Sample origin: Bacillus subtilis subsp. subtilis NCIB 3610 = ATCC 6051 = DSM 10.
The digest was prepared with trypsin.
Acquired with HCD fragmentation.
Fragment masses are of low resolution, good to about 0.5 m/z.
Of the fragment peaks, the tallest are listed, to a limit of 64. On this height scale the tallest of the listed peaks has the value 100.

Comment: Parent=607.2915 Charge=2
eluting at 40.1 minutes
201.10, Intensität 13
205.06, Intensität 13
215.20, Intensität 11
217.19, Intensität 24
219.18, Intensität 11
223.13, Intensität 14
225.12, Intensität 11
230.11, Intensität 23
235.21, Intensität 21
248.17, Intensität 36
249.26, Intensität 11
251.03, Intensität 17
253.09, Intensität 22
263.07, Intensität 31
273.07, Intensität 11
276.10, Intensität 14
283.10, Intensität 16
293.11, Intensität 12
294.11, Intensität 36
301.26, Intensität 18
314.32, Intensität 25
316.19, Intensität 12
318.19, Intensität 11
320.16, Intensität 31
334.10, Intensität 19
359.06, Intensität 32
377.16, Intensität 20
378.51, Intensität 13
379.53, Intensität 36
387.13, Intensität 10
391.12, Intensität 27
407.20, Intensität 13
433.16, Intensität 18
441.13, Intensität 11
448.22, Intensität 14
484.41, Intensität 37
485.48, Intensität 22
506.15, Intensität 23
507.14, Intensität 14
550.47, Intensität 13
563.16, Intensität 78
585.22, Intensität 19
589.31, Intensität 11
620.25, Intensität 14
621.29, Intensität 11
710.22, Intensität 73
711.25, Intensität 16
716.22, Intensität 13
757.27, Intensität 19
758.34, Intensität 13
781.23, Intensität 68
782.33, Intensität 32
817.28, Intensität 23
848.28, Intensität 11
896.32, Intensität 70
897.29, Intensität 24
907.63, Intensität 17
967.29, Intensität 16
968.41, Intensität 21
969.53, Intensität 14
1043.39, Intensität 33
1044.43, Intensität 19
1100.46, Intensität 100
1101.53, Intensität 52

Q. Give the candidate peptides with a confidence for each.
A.
1. IGFDAFGEETK 0.99

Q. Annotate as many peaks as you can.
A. {"y2": 248.17, "y3": 377.16, "y4": 506.15, "y5": 563.16, "y6": 710.22, "y7": 781.23, "y7++": 391.12, "y8": 896.32, "y9": 1043.39, "y10": 1100.46, "b3": 318.19, "b4": 433.16, "y2-H2O": 230.11, "y6 isotope": 711.25, "y7 isotope": 782.33, "y8 isotope": 897.29, "y9 isotope": 1044.43, "y10 isotope": 1101.53}

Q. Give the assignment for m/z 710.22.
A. m/z 710.22: y6, the last 6 residues (FGEETK), charge 1+.

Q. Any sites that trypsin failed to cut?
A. Missed sites: 0.